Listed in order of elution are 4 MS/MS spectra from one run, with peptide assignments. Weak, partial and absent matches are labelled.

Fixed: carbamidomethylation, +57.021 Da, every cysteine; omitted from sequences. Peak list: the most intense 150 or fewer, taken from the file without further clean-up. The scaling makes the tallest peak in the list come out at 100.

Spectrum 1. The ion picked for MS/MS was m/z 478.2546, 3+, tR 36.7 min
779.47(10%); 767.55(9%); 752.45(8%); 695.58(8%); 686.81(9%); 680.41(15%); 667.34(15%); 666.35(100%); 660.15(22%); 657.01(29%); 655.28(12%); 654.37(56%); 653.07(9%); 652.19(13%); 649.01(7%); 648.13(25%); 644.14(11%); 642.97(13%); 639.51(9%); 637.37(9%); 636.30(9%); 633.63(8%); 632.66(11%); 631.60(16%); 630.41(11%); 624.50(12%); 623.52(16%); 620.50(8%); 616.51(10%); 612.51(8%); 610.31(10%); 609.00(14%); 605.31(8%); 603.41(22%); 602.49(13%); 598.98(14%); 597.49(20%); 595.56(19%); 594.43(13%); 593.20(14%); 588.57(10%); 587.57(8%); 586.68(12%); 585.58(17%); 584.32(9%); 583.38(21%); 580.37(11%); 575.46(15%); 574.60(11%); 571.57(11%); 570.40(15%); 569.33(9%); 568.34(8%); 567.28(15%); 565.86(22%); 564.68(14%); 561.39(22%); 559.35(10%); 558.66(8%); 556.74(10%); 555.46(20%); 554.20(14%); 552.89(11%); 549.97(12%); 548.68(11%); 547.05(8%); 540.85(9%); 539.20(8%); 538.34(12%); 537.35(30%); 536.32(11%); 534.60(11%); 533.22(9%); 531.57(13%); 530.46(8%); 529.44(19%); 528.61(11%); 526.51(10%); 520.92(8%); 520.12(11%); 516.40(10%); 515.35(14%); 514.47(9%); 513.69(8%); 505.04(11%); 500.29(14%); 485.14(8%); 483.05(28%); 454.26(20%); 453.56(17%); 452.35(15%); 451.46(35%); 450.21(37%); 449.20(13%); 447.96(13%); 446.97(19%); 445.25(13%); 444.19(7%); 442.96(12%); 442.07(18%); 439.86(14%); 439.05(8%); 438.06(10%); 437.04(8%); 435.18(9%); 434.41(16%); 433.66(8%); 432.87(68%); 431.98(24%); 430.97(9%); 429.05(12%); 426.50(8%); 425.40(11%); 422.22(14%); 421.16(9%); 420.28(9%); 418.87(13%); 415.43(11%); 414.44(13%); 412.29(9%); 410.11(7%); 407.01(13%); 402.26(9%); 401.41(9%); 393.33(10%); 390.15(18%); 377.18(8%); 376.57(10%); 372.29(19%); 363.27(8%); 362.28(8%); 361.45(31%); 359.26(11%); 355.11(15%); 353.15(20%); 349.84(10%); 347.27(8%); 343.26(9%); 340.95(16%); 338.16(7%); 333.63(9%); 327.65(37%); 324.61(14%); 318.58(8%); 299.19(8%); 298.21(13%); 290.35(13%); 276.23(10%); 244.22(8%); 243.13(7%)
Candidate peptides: {"[Formyl]-RLGQNGIEDFKK": "favoured, 70%"}
Fragment assignments: y3 at 422.22, y4 at 537.35, y5 at 666.35, y6 at 779.47, b2 at 298.21, b6 at 654.37, b6^2 at 327.65, b3-17 at 338.16, y4+i at 538.34, b6+i at 655.28, y5+i at 667.34

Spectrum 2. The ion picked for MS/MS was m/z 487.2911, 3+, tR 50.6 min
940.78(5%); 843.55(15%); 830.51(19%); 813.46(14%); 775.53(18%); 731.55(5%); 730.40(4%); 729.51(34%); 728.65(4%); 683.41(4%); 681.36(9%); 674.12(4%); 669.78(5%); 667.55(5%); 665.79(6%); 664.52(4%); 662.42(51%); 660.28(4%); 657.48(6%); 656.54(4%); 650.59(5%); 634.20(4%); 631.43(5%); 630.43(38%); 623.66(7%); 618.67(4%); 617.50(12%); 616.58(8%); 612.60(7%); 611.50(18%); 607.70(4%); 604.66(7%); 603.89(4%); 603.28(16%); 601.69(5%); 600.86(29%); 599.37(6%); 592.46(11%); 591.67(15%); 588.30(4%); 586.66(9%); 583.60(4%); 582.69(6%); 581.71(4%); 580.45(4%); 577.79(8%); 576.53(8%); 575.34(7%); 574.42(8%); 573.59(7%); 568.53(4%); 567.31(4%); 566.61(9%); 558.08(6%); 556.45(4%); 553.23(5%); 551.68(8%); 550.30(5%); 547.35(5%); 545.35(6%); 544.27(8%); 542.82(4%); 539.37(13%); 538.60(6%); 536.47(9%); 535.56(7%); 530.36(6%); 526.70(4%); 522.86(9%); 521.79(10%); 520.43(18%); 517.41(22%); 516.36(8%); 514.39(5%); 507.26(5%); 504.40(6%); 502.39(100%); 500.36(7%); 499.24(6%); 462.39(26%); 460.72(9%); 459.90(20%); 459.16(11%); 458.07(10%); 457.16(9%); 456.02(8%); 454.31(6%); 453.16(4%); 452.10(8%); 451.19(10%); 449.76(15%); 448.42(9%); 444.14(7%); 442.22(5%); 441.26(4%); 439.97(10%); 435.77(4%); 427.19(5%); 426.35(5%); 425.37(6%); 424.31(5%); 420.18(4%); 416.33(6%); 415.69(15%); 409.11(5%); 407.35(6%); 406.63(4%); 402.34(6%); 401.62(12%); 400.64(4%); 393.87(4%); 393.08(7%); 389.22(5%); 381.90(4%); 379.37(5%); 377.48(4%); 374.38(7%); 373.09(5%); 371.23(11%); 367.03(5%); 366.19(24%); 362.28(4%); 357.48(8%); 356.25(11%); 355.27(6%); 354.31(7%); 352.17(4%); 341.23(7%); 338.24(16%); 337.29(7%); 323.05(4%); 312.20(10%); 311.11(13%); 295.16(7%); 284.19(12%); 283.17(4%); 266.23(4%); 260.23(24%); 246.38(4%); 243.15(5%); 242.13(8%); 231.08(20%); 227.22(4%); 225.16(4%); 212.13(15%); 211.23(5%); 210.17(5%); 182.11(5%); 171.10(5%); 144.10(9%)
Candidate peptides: {"[Formyl]-LLKHPNVIQELK": "probable, 85%"}
Fragment assignments: y2 at 260.23, y3 at 389.22, y4 at 517.41, y5 at 630.43, y6 at 729.51, y7 at 843.55, y9^2 at 539.37, b4 at 520.43, b5 at 617.50, b6 at 731.55, b7 at 830.51, b9^2 at 536.47, b10^2 at 600.86, y3-18 at 371.23, b4-18 at 502.39, a2 at 227.22, b6^2 or b3-17 at 366.19, b5+i at 618.67, y5+i at 631.43, y6+i at 730.40

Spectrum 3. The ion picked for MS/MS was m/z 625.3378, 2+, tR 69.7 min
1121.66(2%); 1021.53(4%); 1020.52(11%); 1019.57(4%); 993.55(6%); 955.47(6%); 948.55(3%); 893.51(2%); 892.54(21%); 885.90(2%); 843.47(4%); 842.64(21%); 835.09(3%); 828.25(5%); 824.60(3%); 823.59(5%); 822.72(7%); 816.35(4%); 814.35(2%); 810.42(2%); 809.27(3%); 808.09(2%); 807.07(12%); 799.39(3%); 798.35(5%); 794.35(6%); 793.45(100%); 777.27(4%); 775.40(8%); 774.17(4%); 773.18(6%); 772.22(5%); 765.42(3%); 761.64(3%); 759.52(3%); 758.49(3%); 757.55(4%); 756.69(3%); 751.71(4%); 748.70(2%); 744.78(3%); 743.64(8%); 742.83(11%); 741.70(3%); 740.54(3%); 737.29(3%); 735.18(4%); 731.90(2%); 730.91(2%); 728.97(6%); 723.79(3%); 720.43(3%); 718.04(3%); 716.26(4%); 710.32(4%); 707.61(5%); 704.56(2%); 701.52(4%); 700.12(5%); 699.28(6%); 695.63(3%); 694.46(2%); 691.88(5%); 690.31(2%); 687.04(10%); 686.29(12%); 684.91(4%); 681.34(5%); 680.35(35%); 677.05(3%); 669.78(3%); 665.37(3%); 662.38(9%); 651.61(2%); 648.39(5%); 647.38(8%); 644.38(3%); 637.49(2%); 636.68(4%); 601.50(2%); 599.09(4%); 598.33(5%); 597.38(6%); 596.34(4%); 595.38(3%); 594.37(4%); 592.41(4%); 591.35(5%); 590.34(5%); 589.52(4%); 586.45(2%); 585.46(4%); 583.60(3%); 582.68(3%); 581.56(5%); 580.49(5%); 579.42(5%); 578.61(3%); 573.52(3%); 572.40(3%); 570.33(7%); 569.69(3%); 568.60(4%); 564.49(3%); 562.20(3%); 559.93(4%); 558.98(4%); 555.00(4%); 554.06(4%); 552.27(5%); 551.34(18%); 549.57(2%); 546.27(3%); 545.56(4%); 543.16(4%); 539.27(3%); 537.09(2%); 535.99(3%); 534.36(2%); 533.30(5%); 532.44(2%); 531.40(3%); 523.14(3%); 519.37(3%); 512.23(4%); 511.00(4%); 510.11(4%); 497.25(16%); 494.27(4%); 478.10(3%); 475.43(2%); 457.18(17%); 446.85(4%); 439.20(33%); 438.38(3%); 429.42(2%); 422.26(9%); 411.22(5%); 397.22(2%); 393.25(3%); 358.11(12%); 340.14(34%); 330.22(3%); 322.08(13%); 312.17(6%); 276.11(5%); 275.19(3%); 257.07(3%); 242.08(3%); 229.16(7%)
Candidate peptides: {"[Formyl]-LDTVLEEFKK": "probable, 90%"}
Fragment assignments: y2 at 275.19, y3 at 422.26, y4 at 551.34, y5 at 680.35, y6 at 793.45, y7 at 892.54, y8 at 993.55, y8^2 at 497.25, b2 at 257.07, b3 at 358.11, b4 at 457.18, b5 at 570.33, b6 at 699.28, y5-18 at 662.38, y6-18 at 775.40, b3-18 at 340.14, b4-18 at 439.20, a2 at 229.16, y6+i at 794.35, y7+i at 893.51

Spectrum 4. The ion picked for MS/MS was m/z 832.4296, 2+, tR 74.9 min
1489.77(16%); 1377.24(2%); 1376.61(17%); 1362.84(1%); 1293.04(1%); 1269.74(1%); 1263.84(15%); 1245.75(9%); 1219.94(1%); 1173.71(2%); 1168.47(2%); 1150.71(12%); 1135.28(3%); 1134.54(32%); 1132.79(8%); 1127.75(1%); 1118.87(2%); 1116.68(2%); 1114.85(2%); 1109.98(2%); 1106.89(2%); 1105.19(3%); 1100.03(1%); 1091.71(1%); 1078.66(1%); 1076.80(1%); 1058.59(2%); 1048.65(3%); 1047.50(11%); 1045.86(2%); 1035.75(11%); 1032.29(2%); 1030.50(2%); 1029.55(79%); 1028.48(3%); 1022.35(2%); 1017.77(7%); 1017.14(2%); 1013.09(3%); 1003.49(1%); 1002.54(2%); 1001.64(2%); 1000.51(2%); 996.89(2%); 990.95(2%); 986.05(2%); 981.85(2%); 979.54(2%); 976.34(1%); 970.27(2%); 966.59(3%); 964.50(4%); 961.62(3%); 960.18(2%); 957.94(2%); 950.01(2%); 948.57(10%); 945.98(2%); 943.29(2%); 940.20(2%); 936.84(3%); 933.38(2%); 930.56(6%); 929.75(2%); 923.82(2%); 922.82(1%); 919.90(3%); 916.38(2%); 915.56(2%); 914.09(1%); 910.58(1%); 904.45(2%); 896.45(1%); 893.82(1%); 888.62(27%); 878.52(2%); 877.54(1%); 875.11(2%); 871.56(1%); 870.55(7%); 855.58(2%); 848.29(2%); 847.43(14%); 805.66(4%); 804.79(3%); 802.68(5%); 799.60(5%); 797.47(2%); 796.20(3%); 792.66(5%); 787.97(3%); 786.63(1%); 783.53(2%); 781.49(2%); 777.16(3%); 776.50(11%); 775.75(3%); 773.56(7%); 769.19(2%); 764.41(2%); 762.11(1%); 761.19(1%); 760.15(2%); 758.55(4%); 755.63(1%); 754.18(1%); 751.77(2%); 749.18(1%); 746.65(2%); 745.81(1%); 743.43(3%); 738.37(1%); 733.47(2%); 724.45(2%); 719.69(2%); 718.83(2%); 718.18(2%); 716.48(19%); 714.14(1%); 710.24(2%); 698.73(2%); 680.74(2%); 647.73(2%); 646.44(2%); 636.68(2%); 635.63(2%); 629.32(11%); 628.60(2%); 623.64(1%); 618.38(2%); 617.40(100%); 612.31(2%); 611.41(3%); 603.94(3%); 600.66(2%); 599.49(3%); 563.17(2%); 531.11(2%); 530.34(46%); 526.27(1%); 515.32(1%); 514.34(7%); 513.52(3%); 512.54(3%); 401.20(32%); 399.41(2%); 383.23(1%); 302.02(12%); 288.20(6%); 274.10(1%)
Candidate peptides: {"[Formyl]-SDAVLDFATVSEILR": "probable, 85%"}
Fragment assignments: y2 at 288.20, y4 at 530.34, y5 at 617.40, y6 at 716.48, y8 at 888.62, y9 at 1035.75, y10 at 1150.71, y11 at 1263.84, b3 at 302.02, b5 at 514.34, b6 at 629.32, b7 at 776.50, b8 at 847.43, b9 at 948.57, b10 at 1047.50, b11 at 1134.54, b13 at 1376.61, b14 at 1489.77, y5-18 at 599.49, y7-18 at 799.60, y8-18 at 870.55, y10-18 at 1132.79, b6-18 at 611.41, b9-18 at 930.56, b10-18 at 1029.55, b4 or y3 at 401.20, y11-18 or b12-18 at 1245.75, b5+i at 515.32, y5+i at 618.38, b8+i at 848.29, b10-18+i at 1030.50, b10+i at 1048.65

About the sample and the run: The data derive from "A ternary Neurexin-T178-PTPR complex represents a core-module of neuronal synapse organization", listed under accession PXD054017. Organisms in this study: Mus musculus and Rattus norvegicus. The sample: material: brain membrane fraction; genotype: NRX3 knockout; treatment: affinity purification with anti-NRX3; method: Orbitrap Elite, CID top10. Protein cleavage by trypsin. Which fragmentation method? CID. Low-resolution MS/MS; allow 0.5 m/z on fragment masses.